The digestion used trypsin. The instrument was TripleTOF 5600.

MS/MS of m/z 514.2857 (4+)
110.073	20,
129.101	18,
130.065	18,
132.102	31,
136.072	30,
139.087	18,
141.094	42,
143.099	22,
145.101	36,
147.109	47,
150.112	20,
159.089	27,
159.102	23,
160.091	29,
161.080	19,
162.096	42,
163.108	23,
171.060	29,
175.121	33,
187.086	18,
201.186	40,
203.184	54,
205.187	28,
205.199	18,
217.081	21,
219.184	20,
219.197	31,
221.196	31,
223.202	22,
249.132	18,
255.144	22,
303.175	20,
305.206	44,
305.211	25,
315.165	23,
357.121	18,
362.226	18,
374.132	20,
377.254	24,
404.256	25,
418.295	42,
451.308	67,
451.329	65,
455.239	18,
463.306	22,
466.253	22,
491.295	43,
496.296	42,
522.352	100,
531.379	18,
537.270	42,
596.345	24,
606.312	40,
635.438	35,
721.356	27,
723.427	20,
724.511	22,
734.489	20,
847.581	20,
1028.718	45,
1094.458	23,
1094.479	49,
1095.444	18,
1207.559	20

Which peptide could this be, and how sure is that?
- [iTRAQ8plex]-WDDSGNDIIVLAK[iTRAQ8plex]: 99%

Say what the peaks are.
immonium W	159.089
whole tag	305.211
internal-DSGN	374.132
a1	463.306
b1	491.295
y2	522.352
b2	606.312
y3	635.438
b3	721.356
y5	847.581
b7	1094.479
b8	1207.559

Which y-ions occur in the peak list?
y2, y3 and y5.

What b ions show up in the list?
b1, b2, b3, b7 and b8.

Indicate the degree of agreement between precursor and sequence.
Theoretical m/z = 514.2899, thus error = -8.2 ppm.

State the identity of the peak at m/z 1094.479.
The peak at m/z 1094.479 belongs to b7, i.e. the first 7 residues (WDDSGND), charge 1+.